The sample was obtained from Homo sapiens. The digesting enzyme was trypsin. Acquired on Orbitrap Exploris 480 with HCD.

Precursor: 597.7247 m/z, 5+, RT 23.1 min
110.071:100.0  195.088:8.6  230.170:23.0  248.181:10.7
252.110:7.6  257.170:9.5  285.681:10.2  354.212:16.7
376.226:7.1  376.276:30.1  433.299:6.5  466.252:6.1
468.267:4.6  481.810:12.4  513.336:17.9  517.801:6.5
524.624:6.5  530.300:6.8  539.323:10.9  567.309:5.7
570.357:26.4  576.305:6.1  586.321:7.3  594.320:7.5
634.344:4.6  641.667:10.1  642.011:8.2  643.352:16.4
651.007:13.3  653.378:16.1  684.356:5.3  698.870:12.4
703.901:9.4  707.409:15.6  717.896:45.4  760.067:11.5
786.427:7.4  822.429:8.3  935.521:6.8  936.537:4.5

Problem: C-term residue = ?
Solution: Lysine (K).

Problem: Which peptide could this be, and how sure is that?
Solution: [TMT6plex]-FK[TMT6plex]LDDDLEHQGGHVLDHGHK[TMT6plex] - 99%

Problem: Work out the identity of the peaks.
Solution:
- 376.28: y1
- 513.34: y2
- 257.17: y2++
- 570.36: y3
- 285.68: y3++
- 707.41: y4
- 354.21: y4++
- 935.52: y6
- 468.27: y6++
- 517.80: y7++
- 643.35: y10++
- 481.81: b4++
- 539.32: b5++
- 653.38: b7++
- 717.90: b8++
- 786.43: b9++
- 524.62: b9+++
- 567.31: b10+++
- 651.01: b13+++
- 760.07: b16+++
- 634.34: y10-H2O++
- 698.87: y11-NH3++
- 594.32: precursor-NH3^5
- 195.09: internal GH
- 252.11: internal GGH
- 110.07: immonium H
- 230.17: tag ion

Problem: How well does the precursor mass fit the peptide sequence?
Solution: m/z calculated: 597.7247. Resulting error: -0.1 ppm.

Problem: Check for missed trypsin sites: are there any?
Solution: Missed cleavages: 1; C-terminal to K2.

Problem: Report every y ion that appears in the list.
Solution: y1, y2, y3, y4, y6, y7 and y10.